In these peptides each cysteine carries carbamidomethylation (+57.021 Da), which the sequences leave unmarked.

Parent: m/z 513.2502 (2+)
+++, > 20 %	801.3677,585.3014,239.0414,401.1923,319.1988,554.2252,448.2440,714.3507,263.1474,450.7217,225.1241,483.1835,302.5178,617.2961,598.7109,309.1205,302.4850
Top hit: (pyro)-QLSEEPSPR
Confidence: fairly high
Could also be: none close
Modifications: cyclisation to pyroglutamate on the N-terminus
Molecular formula: C43H68N12O17
Error: +3.2 ppm
Matched intensity: 25%
Cleavages seen: 3 of 8
From protein: Ankyrin repeat domain-containing protein SOWAHA (SOWAHA, Q2M3V2)
Location: 242-250
Measured neutral mass: 1024.486 Da
Residues the ladder does not order: Q1-L2, E5-R9
Peak annotations: 585.3014 [y5] | 714.3507 [y6] | 401.1923 [y7^2] | 225.1241 [b2]

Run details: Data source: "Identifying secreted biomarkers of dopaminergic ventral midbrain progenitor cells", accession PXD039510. Derived from Homo sapiens. Recorded for this sample: method: label-free LC-MS/MS, Q Exactive HF-X. Digested with trypsin. Peptide fragmentation: HCD.